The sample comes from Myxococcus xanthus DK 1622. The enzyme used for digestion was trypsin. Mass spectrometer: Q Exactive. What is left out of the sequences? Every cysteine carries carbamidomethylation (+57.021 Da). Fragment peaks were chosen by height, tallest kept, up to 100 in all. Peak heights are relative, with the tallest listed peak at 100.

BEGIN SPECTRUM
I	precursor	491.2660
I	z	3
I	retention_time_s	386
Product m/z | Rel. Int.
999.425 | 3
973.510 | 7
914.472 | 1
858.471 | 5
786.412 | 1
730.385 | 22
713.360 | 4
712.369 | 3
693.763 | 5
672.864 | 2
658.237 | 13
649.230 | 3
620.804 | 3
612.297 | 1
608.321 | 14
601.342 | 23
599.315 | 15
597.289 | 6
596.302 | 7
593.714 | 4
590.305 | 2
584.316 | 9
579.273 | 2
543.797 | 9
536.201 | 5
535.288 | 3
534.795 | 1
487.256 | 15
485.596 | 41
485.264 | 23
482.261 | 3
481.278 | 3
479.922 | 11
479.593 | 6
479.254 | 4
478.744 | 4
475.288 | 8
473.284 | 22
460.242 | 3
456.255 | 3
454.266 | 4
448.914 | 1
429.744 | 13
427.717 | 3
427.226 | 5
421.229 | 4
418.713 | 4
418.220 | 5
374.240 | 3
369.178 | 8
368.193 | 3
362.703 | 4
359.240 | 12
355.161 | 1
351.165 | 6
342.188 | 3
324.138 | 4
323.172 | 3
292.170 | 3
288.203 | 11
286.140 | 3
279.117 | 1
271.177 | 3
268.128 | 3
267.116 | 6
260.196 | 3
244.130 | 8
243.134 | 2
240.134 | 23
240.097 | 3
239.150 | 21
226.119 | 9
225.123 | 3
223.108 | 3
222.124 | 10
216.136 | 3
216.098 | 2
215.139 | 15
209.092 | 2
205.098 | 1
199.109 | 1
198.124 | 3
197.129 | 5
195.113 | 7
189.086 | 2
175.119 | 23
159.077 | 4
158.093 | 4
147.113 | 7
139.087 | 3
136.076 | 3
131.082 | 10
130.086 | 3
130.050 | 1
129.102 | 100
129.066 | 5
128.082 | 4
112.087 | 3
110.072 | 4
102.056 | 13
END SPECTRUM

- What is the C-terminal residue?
  Arginine, symbol R.

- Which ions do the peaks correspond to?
  175.119: y1; 288.203: y2; 359.240: y3; 473.284: y4; 601.342: y5; 730.385: y6; 429.744: y7(2+); 973.510: y8; 487.256: y8(2+); 543.797: y9(2+); 608.321: y10(2+); 158.093: y1-NH3; 271.177: y2-NH3; 456.255: y4-NH3; 584.316: y5-NH3; 712.369: y6-H2O; 713.360: y6-NH3; 421.229: y7-NH3(2+); 478.744: y8-NH3(2+); 534.795: y9-H2O(2+); 535.288: y9-NH3(2+); 599.315: y10-H2O(2+); 239.150: b2-H2O; 240.134: b2-NH3; 368.193: b3-H2O; 369.178: b3-NH3; 481.278: b4-H2O; 482.261: b4-NH3; 596.302: b5-H2O; 597.289: b5-NH3; 362.703: b6-H2O(2+); 427.226: b7-H2O(2+); 427.717: b7-NH3(2+); 485.264: parent-H2O(3+); 485.596: parent-NH3(3+); 215.139: int EI-CO; 216.136: int DK-CO; 225.123: int EI-H2O; 243.134: int EI; 244.130: int DK; 102.056: immonium E; 112.087: immonium R-NH3

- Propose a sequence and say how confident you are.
  QKEIDKEQNALR
Conf.: 0.99

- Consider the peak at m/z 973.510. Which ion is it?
  The peak at m/z 973.510 comes from y8, that is, the last 8 residues (DKEQNALR), charge 1+.

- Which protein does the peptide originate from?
  Outer membrane protein, OmpH family (MXAN_4727, Q1D384), residues 62 to 73.

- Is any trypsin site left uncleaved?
  Count: 2. Location: after K2 and K6.